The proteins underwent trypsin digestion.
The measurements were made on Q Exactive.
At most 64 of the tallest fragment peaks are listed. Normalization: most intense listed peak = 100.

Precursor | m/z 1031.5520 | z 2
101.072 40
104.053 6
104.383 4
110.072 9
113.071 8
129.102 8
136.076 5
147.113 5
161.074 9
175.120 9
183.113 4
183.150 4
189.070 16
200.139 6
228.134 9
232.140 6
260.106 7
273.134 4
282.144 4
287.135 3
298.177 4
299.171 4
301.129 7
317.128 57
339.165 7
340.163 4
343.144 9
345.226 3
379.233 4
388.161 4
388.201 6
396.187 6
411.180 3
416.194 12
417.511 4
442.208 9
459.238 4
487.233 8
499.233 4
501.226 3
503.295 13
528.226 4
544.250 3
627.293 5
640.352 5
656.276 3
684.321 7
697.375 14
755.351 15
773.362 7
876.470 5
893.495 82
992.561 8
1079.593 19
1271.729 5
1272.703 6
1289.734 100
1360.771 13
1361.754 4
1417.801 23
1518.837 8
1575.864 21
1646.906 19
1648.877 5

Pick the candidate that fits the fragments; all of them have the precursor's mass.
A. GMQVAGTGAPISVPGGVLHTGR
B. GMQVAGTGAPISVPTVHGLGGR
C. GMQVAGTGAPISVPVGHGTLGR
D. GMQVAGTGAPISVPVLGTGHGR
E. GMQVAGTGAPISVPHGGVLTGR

Answer: C
Matched b and y ion counts: 17 for A, 17 for B, 21 for C, 18 for D and 17 for E.

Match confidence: almost certain, 99%
Annotated peaks:
* 175.120 = y1 +R
* 232.140 = y2 +G
* 345.226 = y3 +L
* 503.295 = y5 +GT
* 640.352 = y6 +H
* 697.375 = y7 +G
* 893.495 = y9 +PV
* 992.561 = y10 +V
* 1079.593 = y11 +S
* 1289.734 = y13 +PI
* 1360.771 = y14 +A
* 1417.801 = y15 +G
* 1518.837 = y16 +T
* 1575.864 = y17 +G
* 1646.906 = y18 +A
* 189.070 = b2 +GM
* 317.128 = b3 +Q
* 416.194 = b4 +V
* 487.233 = b5 +A
* 544.250 = b6 +G
* 773.362 = b9 +TGA
* 876.470 = y9-NH3
* 1271.729 = y13-H2O
* 1272.703 = y13-NH3
* 627.293 = b7-H2O
* 684.321 = b8-H2O
* 755.351 = b9-H2O
* 161.074 = a2
* 388.201 = a4
* 459.238 = a5
* 200.139 = QV-CO internal
* 228.134 = QV internal
* 260.106 = MQ internal
* 287.135 = AGTG internal
* 298.177 = PIS internal
* 299.171 = QVA internal
* 101.072 = imm Q
* 104.053 = imm M
* 110.072 = imm H